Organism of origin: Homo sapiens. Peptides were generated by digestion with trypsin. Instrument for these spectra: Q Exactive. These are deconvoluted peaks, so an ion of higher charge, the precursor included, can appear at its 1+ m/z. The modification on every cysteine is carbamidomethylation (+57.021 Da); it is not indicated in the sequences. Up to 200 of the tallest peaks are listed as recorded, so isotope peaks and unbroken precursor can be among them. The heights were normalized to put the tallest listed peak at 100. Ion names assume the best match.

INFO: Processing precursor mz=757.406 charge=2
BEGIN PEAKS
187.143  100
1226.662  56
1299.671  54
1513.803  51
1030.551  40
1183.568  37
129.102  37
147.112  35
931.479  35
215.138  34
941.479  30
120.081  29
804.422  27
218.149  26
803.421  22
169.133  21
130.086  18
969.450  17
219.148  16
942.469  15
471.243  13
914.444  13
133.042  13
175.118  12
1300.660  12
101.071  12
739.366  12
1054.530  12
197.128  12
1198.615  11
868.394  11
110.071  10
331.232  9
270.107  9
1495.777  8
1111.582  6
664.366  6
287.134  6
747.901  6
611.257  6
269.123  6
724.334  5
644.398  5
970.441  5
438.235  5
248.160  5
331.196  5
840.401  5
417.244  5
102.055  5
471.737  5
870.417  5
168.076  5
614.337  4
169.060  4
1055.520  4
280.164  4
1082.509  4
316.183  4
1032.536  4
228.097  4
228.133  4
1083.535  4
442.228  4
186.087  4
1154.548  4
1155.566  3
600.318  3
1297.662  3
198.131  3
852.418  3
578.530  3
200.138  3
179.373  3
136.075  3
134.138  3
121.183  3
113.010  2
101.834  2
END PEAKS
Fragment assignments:
- y1, 147.112
- y2, 218.149
- y3, 331.232
- y6, 644.398
- y7, 804.422
- y8, 941.479
- y8^2, 471.243
- y10, 1111.582
- y11, 1198.615
- y12, 1299.671
- b2, 215.138
- b3, 316.183
- b8, 870.417
- b10, 1054.530
- b11, 1183.568
- y1-18, 129.102
- y1-17, 130.086
- y2-18, 200.138
- b2-18, 197.128
- b5-18, 442.228
- a2, 187.143
- p, 1513.803
- Imm-E, 102.055
- Imm-H, 110.071
- Imm-C(cam), 133.042
- b2-18 13C, 198.131
Best hit: TITSGIHCALEIAK 99%
Modifications: only the fixed ones; Intensity explained: 54%; Protein's organism: Homo sapiens; Observed mass: 1512.797 Da; Order not fixed by the main ion series: T1-I2, G5-I6, A9-L10